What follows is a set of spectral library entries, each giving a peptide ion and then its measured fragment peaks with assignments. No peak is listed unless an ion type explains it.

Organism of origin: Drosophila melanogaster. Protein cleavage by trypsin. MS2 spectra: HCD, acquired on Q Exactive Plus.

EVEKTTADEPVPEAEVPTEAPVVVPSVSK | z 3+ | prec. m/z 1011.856
227.10 15 int EP
234.15 4 y2
298.14 16 int PEA
300.16 3 int AEV
310.14 4 int PTE-H2O
328.15 5 int PTE
371.19 3 b7-H2O^2
399.19 19 int PTEA
427.18 38 int PEAE
517.30 36 y5
526.25 22 int PEAEV
616.37 11 y6
623.30 4 int PVPEAE
655.37 20 y13^2
704.91 4 y14^2
713.34 5 b13^2
715.44 5 y7
813.38 5 b15^2
874.41 7 b8
911.56 37 y9
918.00 7 y18^2
982.59 13 y10
985.45 4 b9-H2O
1003.46 11 b9
1111.63 6 y11
1181.57 16 b11-H2O
1199.58 57 b11
1212.69 6 y12
1291.74 4 y13-H2O
1309.74 100 y13
1408.81 5 y14
1625.76 7 b15
1706.82 4 b16-H2O
1724.82 18 b16
How sure: high

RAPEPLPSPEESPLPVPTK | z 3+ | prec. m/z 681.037
147.11 5 y1
157.10 10 int PS-CO
167.08 6 int PS-H2O
183.15 13 int PL-CO
185.09 9 int PS
199.11 7 int PT
211.14 8 int PL
227.10 11 int PE
276.15 8 b5^2
345.21 34 y3
356.15 9 int PEE
376.24 5 y7^2
443.18 6 int SPEE
454.24 36 b4
464.26 6 b9-H2O^2
541.34 16 y5
551.29 5 b5
597.32 40 y11^2
636.38 26 a6
664.38 100 b6
689.37 12 y13^2
751.47 26 y7
820.47 6 a8
830.45 7 b8-H2O
838.50 11 y8
848.46 36 b8
967.55 12 y9
1193.64 22 y11
1203.60 5 b11
1280.67 7 y12
1290.64 8 b12
1377.72 14 y13
How sure: high